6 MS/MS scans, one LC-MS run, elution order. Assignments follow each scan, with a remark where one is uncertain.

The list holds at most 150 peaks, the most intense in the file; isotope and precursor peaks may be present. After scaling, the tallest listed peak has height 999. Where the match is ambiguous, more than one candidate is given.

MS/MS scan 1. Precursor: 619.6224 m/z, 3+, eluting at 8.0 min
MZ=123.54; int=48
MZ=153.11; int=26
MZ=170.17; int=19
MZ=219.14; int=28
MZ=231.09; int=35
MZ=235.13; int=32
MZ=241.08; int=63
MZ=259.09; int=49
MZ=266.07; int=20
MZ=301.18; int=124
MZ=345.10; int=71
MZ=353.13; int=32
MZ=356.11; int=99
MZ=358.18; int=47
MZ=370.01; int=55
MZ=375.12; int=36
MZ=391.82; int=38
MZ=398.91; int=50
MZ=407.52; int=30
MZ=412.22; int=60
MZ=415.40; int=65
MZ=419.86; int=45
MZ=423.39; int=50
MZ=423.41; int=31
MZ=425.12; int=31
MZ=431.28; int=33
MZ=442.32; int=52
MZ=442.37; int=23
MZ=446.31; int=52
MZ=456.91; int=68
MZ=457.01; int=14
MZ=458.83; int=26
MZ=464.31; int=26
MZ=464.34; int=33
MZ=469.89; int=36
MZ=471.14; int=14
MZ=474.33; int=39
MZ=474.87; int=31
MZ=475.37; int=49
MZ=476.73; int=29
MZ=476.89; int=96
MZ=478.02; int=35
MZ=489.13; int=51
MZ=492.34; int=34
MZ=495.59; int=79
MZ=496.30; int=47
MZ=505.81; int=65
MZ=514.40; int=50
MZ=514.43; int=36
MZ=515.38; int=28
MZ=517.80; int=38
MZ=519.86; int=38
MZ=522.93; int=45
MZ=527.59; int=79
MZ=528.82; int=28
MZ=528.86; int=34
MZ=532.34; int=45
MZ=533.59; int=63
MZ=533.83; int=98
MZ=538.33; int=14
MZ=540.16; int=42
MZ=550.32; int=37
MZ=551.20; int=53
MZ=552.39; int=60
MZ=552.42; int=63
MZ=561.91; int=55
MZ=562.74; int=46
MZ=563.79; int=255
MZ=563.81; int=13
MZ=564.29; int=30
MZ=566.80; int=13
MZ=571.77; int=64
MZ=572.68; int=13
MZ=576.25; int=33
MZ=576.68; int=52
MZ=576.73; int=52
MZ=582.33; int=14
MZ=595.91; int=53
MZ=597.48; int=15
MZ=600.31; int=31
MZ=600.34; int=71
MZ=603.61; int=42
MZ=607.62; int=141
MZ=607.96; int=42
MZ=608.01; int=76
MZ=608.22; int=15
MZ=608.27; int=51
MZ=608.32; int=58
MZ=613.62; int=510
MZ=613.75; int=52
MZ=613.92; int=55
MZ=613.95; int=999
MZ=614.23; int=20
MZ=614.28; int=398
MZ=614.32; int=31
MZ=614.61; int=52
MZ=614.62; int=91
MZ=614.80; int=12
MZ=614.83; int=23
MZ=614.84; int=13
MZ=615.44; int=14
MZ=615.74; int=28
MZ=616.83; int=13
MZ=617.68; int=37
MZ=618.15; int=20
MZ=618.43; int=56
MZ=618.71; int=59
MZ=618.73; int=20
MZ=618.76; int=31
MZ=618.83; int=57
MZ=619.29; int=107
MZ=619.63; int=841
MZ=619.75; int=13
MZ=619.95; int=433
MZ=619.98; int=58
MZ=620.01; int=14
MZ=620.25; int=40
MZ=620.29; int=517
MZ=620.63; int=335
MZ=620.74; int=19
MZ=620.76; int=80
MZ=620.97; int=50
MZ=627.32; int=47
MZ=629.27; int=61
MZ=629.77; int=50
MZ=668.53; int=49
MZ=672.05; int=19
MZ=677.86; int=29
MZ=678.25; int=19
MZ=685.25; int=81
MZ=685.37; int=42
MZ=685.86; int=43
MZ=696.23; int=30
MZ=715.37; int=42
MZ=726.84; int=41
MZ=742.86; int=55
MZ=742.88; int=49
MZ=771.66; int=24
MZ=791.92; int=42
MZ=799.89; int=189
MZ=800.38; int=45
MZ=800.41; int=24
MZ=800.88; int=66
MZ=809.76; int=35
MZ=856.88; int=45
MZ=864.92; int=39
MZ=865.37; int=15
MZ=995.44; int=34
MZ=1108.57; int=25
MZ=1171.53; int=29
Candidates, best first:
  EEDNN(+0.98)KPGKEDGNKPGK - 0.45
  EEDN(+0.98)NKPGKEDGNKPGK - 0.10
The doubt is over which residue is modified.
Peak identities, assuming the first: {"241.08": "b2-H2O", "259.09": "b2", "301.18": "y3", "345.10": "int DNN(+0.98)", "356.11": "b3-H2O", "358.18": "y7²⁺", "412.22": "int PGKE", "471.14": "b4-NH3", "562.74": "b10-H2O²⁺", "563.79": "y11²⁺", "600.34": "y6", "613.62": "precursor-H2O³⁺", "613.95": "precursor-NH3³⁺", "619.63": "precursor³⁺", "619.95": "precursor³⁺ M+1", "629.27": "b11²⁺", "629.77": "b11²⁺ M+1", "685.37": "y13²⁺", "715.37": "y7", "799.89": "y15²⁺", "800.38": "y15²⁺ M+1", "800.88": "y15²⁺ M+2", "995.44": "b9-H2O", "1108.57": "y11-H2O"}

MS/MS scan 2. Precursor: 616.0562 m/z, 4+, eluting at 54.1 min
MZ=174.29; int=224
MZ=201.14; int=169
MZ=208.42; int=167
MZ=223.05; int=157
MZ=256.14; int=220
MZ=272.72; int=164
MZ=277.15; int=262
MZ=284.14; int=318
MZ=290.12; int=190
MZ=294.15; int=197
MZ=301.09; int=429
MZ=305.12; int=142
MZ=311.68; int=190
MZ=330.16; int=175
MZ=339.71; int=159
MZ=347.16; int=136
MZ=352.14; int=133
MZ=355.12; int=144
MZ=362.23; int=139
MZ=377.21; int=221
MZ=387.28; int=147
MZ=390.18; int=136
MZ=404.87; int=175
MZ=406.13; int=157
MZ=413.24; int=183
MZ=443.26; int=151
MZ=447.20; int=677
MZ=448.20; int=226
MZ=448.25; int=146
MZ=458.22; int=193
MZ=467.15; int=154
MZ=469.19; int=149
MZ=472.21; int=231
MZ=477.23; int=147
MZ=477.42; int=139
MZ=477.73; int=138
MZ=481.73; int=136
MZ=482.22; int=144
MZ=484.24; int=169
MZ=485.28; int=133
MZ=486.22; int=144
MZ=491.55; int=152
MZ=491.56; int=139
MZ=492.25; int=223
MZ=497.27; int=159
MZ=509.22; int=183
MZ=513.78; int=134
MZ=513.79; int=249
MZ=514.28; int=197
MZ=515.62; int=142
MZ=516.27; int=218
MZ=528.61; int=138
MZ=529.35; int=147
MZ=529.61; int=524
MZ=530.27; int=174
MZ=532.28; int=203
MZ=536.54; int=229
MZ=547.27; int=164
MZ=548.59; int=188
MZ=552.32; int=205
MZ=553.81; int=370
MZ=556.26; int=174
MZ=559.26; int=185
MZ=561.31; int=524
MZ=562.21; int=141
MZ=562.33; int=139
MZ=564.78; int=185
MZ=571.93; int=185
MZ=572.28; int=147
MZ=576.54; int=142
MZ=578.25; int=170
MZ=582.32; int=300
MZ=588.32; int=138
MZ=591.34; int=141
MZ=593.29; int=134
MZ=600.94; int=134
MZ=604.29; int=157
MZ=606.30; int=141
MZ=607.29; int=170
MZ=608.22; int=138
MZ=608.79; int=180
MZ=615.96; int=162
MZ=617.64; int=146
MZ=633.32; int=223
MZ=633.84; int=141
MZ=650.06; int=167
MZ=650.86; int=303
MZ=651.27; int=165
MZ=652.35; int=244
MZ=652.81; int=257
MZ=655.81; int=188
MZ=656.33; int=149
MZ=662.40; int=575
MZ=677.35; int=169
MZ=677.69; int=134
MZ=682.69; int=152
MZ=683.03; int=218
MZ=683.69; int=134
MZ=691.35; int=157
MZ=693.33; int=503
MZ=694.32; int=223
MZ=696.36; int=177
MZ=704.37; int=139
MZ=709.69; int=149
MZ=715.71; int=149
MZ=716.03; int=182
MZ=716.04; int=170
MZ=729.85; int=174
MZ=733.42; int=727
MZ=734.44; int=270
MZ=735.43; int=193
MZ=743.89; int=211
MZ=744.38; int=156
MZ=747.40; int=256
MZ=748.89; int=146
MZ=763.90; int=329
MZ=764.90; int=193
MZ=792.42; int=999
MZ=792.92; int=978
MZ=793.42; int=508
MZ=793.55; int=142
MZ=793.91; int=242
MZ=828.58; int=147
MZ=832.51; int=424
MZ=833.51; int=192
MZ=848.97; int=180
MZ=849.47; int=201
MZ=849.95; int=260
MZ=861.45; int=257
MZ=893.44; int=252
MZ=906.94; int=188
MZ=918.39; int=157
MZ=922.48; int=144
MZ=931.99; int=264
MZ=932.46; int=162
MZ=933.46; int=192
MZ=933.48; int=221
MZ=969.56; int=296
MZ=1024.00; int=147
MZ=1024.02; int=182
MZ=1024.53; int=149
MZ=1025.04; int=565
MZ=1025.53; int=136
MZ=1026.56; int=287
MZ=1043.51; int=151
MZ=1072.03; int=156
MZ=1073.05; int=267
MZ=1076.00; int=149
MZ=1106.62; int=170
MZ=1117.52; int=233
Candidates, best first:
  ASC(+57.02)PWYLPWH(+57.02)HHVAAGFVLR - 0.60
  ASC(+57.02)PWYLPWHH(+57.02)HVAAGFVLR - 0.10
The doubt is over which residue is modified.
Peak identities, assuming the first: {"301.09": "b3-H2O", "447.20": "int PWY", "448.20": "int PWY M+1", "485.28": "y9²⁺", "528.61": "y13³⁺", "553.81": "y10²⁺", "576.54": "y18⁴⁺", "650.86": "y11²⁺", "662.40": "y6", "682.69": "y16³⁺", "733.42": "y7", "743.89": "y12²⁺", "792.42": "y13²⁺", "792.92": "y13²⁺ M+1", "793.42": "y13²⁺ M+2", "832.51": "y8", "833.51": "y8 M+1", "848.97": "y14²⁺", "849.47": "y14²⁺ M+1", "969.56": "y9", "1106.62": "y10"}

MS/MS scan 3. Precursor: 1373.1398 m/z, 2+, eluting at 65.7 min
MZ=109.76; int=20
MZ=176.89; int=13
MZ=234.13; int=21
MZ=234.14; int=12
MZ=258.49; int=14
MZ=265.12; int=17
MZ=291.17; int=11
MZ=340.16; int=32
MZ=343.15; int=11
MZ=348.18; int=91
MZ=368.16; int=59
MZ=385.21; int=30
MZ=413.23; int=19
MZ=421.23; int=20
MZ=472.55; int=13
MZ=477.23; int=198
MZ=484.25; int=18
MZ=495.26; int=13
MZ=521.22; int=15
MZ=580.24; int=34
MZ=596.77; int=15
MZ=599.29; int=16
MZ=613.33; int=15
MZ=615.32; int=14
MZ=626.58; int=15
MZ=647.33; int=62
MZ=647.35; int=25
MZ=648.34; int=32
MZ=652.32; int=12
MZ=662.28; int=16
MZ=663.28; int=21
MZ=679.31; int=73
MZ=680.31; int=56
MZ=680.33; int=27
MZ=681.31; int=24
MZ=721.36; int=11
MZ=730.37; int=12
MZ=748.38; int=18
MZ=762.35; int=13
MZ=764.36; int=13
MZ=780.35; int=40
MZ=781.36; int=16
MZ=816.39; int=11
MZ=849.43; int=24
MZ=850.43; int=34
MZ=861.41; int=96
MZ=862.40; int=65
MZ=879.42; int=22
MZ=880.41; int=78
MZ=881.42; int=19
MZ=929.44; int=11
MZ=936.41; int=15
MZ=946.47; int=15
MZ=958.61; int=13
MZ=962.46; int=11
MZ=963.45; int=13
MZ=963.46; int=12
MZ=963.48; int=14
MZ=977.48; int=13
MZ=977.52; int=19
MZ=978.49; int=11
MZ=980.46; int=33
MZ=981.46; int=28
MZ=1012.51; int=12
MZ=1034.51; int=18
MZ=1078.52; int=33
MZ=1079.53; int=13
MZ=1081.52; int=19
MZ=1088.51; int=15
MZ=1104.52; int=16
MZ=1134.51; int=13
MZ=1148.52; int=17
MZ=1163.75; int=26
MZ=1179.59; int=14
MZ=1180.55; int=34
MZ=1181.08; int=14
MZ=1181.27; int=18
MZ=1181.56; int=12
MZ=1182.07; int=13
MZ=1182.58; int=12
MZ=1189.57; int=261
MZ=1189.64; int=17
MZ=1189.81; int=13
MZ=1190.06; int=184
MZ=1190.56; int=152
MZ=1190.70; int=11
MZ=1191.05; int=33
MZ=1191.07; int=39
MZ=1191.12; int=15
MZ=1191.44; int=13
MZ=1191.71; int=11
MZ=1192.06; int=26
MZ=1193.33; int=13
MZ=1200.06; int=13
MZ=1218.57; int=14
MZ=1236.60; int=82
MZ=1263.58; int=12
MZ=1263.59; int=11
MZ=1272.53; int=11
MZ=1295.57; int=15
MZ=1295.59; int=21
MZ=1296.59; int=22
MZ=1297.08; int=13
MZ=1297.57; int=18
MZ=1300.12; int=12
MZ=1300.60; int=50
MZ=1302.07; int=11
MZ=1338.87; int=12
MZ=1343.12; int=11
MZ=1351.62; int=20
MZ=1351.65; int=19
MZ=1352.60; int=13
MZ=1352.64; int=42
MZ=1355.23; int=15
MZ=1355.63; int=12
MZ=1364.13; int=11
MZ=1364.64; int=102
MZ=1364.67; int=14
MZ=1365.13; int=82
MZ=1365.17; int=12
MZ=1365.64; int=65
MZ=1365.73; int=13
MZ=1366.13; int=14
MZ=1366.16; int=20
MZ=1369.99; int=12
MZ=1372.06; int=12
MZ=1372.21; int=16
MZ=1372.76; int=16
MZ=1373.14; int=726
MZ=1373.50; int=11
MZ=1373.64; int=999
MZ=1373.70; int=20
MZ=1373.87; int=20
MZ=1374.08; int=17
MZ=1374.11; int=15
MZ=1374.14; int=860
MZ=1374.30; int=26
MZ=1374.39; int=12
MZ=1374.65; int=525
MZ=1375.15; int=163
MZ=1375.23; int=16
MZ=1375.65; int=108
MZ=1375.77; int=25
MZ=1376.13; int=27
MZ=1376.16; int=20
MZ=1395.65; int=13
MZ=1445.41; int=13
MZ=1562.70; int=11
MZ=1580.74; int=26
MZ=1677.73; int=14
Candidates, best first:
  (+57.02)-YFPDVTVTWEVDGTTQTTGIENSK - 0.70
Peak identities: {"234.14": "y2", "348.18": "y3", "368.16": "b2", "477.23": "y4", "580.24": "b4", "647.33": "y6", "679.31": "b5", "680.31": "b5 M+1", "681.31": "b5 M+2", "730.37": "y7-H2O", "748.38": "y7", "762.35": "b6-H2O", "780.35": "b6", "781.36": "b6 M+1", "849.43": "y8", "861.41": "b7-H2O", "862.40": "b7-H2O M+1", "879.42": "b7", "962.46": "b8-H2O", "963.46": "b8-H2O M+1", "977.48": "y9", "980.46": "b8", "1078.52": "y10", "1148.52": "b9-H2O", "1179.59": "y11", "1180.55": "y22-H2O²⁺", "1181.08": "y22-NH3²⁺", "1189.57": "y22²⁺", "1190.06": "y22²⁺ M+1", "1190.56": "y22²⁺ M+2", "1191.07": "y22²⁺ M+3", "1218.57": "y12-H2O", "1236.60": "y12", "1295.59": "b10", "1296.59": "b10 M+1", "1351.62": "y13", "1364.13": "precursor-H2O²⁺", "1364.64": "precursor-NH3²⁺", "1365.13": "precursor-NH3²⁺ M+1", "1365.64": "precursor-NH3²⁺ M+2", "1366.13": "precursor-NH3²⁺ M+3", "1373.14": "precursor²⁺", "1373.64": "precursor²⁺ M+1", "1562.70": "y15-NH3"}

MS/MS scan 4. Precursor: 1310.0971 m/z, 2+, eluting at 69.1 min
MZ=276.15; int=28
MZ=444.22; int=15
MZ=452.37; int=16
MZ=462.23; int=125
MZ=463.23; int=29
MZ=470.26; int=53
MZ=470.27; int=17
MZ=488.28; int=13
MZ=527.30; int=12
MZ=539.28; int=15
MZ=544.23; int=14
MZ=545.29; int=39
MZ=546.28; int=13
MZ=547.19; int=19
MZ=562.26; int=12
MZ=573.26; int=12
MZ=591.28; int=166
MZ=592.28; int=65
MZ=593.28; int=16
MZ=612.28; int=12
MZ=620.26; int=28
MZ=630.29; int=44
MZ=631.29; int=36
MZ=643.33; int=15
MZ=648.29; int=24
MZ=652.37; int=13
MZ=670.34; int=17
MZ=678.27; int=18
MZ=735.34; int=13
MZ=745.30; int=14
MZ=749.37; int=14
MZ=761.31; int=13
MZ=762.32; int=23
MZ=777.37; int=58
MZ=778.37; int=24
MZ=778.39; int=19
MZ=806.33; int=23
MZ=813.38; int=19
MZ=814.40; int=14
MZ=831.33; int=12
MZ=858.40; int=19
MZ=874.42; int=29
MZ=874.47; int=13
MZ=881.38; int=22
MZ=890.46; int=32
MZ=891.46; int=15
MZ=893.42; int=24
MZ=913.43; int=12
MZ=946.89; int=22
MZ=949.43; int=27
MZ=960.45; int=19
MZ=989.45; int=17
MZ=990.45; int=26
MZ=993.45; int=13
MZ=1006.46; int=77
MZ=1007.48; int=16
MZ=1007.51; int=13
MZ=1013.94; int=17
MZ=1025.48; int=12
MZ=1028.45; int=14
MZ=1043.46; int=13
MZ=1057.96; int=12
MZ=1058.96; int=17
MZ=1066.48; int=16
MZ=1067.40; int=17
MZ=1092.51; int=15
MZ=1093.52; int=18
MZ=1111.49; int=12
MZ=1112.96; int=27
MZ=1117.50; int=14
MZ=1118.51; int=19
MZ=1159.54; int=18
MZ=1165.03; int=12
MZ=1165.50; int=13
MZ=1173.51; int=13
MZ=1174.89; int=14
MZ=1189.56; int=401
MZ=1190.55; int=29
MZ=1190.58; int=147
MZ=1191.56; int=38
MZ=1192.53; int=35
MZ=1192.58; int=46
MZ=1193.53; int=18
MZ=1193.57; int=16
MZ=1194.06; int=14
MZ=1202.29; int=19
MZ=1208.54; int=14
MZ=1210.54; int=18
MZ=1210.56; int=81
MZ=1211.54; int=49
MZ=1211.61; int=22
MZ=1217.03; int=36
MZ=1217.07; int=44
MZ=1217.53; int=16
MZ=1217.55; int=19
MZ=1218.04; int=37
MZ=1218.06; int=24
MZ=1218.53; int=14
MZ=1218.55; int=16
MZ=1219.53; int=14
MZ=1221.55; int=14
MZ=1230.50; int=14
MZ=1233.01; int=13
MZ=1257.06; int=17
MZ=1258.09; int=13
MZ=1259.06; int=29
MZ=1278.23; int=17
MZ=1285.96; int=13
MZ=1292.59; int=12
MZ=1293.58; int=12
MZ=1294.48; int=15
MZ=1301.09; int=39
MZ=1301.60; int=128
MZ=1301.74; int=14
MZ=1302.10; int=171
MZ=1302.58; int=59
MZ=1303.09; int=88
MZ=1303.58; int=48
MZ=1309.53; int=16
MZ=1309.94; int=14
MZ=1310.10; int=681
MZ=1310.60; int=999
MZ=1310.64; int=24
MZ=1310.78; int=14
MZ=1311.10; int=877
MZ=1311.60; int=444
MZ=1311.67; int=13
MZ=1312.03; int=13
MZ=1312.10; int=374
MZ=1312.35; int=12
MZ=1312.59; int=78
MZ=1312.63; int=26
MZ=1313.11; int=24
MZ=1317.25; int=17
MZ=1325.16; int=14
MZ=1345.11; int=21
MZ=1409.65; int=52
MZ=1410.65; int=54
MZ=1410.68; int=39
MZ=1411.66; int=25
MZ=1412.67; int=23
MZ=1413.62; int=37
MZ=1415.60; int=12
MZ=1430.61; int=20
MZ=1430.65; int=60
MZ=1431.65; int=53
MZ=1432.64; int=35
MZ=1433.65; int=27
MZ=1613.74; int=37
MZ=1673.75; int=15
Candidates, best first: unknown

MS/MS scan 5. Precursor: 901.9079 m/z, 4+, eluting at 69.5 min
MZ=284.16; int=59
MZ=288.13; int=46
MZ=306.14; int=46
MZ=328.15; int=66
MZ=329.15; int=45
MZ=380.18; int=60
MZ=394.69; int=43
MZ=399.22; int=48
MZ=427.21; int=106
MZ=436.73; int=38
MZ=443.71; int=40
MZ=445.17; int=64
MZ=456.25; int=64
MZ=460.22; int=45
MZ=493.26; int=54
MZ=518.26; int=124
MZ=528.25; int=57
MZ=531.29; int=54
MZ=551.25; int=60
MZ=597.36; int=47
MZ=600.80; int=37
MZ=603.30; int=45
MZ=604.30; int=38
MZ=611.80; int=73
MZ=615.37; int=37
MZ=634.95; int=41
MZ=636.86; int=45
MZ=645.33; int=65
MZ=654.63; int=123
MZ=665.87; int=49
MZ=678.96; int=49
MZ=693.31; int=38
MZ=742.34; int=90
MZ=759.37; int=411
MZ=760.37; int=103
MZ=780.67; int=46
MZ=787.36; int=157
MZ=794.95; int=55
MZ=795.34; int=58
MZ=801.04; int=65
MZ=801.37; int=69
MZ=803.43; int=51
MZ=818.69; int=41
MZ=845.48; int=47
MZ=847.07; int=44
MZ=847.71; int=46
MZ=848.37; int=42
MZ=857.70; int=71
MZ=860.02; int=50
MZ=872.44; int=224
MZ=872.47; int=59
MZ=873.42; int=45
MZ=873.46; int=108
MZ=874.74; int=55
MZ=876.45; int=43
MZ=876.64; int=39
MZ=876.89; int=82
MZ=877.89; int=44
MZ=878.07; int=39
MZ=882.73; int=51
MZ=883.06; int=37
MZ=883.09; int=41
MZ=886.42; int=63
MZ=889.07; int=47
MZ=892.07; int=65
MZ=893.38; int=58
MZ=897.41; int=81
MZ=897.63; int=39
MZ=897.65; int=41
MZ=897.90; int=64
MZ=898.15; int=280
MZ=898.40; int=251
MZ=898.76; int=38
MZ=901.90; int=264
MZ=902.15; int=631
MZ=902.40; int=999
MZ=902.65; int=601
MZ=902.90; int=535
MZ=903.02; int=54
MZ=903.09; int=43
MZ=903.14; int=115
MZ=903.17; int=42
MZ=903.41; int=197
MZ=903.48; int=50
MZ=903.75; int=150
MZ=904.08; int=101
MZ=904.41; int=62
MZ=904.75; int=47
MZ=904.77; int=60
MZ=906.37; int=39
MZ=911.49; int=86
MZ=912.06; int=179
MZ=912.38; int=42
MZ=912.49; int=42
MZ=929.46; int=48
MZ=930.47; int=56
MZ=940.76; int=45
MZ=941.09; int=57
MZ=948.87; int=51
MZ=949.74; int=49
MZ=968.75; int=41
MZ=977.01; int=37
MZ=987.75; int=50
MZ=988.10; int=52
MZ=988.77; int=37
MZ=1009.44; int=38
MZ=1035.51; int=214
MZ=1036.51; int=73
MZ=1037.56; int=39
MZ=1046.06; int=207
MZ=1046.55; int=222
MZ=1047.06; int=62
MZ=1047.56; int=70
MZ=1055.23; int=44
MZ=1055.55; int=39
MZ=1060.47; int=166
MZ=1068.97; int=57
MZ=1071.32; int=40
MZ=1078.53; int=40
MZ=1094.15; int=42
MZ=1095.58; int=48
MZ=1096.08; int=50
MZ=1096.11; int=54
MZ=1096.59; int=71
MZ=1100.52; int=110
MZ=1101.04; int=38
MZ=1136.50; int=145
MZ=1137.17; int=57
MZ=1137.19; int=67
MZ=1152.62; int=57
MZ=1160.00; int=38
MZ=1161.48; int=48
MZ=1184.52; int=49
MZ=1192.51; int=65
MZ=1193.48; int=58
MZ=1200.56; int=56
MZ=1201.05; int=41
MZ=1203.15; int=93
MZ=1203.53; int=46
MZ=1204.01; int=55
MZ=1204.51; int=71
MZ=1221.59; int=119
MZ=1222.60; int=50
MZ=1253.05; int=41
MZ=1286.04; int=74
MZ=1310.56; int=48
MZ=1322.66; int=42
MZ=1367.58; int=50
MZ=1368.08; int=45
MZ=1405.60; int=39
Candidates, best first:
  TPEVTC(+57.02)VVVDVSQDDPEVQFTWYINNEQVR and a potassium ion in place of a proton (+37.956 Da), position not fixed by the fragments - 0.40
Peak identities: {"328.15": "b3", "380.18": "y6²⁺", "399.22": "a4", "427.21": "b4", "436.73": "y7²⁺", "460.22": "int VTC(+57.02)V", "518.26": "y8²⁺", "528.25": "b5", "531.29": "y4", "645.33": "y5", "742.34": "y6-NH3", "759.37": "y6", "760.37": "y6 M+1", "787.36": "b7", "872.44": "y7", "886.42": "b8", "897.41": "precursor-H2O⁴⁺", "897.65": "precursor-NH3⁴⁺", "897.90": "precursor-NH3⁴⁺ M+1", "1035.51": "y8", "1036.51": "y8 M+1", "1100.52": "b10", "1160.00": "y18²⁺", "1221.59": "y9", "1253.05": "y20²⁺", "1310.56": "y21²⁺"}

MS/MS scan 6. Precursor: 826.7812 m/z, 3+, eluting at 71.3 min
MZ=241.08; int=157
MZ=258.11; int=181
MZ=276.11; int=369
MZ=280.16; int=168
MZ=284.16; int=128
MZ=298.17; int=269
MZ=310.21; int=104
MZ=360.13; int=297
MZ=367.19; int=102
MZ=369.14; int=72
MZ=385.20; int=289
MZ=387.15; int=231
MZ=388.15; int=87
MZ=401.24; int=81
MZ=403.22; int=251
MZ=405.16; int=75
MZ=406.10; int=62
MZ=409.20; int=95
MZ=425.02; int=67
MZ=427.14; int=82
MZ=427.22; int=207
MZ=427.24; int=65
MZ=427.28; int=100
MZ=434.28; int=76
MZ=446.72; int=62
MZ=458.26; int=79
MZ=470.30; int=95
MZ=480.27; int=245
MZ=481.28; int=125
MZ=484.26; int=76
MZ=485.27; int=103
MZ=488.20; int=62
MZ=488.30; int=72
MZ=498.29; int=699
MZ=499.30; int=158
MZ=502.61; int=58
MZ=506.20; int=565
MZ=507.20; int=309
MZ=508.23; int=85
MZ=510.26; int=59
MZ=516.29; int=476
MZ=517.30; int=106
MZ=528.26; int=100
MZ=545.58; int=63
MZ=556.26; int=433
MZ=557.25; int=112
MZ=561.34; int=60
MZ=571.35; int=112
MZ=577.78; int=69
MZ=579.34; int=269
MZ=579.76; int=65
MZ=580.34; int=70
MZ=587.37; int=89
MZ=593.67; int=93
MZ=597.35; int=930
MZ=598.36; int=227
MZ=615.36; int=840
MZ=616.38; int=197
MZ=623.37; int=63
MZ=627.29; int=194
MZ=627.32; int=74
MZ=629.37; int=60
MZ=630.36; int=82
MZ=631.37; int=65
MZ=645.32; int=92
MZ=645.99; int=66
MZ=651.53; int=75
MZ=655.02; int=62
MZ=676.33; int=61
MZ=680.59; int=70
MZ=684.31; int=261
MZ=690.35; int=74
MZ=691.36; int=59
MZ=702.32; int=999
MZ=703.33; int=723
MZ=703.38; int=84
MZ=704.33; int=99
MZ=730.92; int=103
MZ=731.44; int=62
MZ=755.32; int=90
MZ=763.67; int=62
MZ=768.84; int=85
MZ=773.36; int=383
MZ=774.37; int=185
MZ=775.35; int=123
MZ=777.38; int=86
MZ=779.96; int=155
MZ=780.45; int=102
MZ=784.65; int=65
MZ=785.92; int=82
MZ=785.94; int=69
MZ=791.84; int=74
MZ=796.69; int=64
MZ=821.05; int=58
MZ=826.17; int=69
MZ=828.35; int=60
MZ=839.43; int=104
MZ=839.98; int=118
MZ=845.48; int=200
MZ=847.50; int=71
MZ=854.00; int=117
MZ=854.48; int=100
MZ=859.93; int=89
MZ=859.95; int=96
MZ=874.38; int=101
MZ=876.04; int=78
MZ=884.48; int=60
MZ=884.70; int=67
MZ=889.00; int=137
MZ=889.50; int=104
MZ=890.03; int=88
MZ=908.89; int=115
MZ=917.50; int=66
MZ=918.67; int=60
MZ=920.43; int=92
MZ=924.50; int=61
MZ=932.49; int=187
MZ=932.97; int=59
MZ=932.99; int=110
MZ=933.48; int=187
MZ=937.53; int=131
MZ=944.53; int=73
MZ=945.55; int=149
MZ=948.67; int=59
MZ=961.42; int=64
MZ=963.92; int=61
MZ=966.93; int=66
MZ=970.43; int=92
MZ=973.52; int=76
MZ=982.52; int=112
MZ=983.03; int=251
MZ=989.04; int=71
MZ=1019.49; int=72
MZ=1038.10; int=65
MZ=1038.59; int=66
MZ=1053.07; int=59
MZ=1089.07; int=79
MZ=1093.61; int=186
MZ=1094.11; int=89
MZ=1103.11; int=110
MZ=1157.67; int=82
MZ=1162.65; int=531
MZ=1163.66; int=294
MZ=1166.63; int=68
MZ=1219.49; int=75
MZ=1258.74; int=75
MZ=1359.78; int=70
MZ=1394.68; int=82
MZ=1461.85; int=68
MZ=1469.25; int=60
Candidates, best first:
  STLTLVPLLGVHEVVFAPVTEEQ - 0.99
Formula: C114H184N26O35
Intensity explained: 48%
Species: Homo sapiens
Peak identities: {"258.11": "y2-H2O", "276.11": "y2", "284.16": "b3-H2O", "298.17": "int PVT", "310.21": "int LVP", "385.20": "b4-H2O", "387.15": "y3-H2O", "388.15": "y3-H2O M+1", "403.22": "b4", "405.16": "y3", "427.22": "int PVTE", "488.20": "y4-H2O", "488.30": "a5", "498.29": "b5-H2O", "506.20": "y4", "507.20": "y4 M+1", "516.29": "b5", "517.30": "b5 M+1", "587.37": "a6", "597.35": "b6-H2O", "615.36": "b6", "616.38": "b12²⁺", "684.31": "y6-H2O", "702.32": "y6", "703.33": "y6 M+1", "704.33": "y6 M+2", "773.36": "y7", "774.37": "y7 M+1", "779.96": "b15²⁺", "780.45": "b15²⁺ M+1", "889.00": "b17²⁺", "889.50": "b17²⁺ M+1", "920.43": "y8", "932.49": "y17²⁺", "932.99": "y17²⁺ M+1", "937.53": "b18²⁺", "973.52": "y18-NH3²⁺", "1019.49": "y9", "1089.07": "y20²⁺", "1166.63": "b22²⁺"}

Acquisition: Sample species: Homo sapiens. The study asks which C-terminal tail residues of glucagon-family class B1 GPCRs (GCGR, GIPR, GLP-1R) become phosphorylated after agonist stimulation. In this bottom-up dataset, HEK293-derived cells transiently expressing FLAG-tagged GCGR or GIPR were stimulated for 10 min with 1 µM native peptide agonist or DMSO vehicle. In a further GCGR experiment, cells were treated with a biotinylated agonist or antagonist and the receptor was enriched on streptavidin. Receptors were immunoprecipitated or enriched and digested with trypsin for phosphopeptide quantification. FreeStyle 293-F lysates; anti-FLAG (or streptavidin) enrichment on AssayMap Bravo; reduction, alkylation, trypsin/Lys-C digest; nanoElute C18 80 min gradient on timsTOF Pro, DDA-PASEF and DIA-PASEF; Mascot search and Skyline quantification. Sample conditions: strain: FreeStyle 293-F; material: cells; treatment: GIP (1-42); dose: 1 µM; time: 10 min. Proteins were digested with trypsin.